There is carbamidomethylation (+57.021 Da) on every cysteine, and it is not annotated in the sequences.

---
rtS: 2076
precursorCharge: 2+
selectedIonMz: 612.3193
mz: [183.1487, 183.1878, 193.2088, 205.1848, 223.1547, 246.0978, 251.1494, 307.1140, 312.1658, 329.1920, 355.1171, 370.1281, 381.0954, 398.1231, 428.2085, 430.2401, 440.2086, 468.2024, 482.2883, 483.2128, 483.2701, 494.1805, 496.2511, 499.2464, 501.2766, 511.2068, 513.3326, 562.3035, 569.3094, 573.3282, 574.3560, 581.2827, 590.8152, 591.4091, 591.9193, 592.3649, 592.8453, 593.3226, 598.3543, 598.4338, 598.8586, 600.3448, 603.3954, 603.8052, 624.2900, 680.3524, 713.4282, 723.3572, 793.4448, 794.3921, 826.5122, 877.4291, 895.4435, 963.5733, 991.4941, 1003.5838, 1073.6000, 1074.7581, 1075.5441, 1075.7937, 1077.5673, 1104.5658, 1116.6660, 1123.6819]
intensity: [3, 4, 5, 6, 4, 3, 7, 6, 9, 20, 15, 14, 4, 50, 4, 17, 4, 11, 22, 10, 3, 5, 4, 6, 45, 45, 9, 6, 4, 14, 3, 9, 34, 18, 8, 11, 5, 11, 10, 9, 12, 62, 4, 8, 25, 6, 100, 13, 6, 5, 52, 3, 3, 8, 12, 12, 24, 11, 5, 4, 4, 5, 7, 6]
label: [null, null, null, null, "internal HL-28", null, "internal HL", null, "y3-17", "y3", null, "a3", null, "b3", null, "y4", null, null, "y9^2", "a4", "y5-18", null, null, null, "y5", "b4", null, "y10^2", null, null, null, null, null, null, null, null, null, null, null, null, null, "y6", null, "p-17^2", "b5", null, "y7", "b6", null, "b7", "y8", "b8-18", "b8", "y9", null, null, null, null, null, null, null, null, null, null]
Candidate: [Carbamyl]-GCHLLVATPGR - 99%
Calculated mass: 1222.6241 Da
Intensity explained: 61%
Precursor neutral mass: 1222.624 Da
Residues the ladder does not order: P9-R11

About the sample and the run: Organism: Homo sapiens. Experimental condition: strain: BT-474; material: cultured breast cancer cells; extract: full proteome, hydrophilic strong anion exchange fractionation; fraction: 2. Digested with trypsin. The data were collected using HCD fragmentation.